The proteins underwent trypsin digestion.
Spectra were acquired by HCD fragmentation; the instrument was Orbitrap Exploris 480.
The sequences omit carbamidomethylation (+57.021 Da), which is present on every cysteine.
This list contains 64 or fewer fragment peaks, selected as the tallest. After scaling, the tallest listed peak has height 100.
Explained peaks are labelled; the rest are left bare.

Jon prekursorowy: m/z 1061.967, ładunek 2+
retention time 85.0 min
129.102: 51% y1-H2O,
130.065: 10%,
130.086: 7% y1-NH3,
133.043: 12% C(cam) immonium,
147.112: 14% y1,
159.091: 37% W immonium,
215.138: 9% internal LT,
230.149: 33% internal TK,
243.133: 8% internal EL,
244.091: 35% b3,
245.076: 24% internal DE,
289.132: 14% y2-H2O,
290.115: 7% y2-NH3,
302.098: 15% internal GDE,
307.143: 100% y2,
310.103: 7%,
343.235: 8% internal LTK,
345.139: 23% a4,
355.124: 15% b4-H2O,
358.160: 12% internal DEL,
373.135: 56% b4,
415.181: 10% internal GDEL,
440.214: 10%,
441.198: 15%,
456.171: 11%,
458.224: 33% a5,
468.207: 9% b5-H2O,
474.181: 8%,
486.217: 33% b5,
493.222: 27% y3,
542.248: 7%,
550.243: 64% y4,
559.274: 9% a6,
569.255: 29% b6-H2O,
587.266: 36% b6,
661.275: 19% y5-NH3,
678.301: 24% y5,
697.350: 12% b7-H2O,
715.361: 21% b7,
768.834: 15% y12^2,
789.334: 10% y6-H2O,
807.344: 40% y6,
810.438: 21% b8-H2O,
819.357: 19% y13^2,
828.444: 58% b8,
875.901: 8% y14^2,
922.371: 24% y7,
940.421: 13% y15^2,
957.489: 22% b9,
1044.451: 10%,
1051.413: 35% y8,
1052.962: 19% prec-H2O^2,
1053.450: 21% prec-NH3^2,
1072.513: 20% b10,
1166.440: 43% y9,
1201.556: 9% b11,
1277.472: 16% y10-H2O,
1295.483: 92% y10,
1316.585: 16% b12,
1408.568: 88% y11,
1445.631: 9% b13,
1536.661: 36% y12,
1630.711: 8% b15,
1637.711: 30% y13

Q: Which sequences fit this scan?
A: AGDELTKIEDEDEQGWCK
ID confidence: 99%

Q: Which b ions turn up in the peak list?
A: b3, b4, b5, b6, b7, b8, b9, b10, b11, b12, b13 and b15.

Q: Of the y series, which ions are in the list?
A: y1, y2, y3, y4, y5, y6, y7, y8, y9, y10, y11, y12, y13, y14 and y15.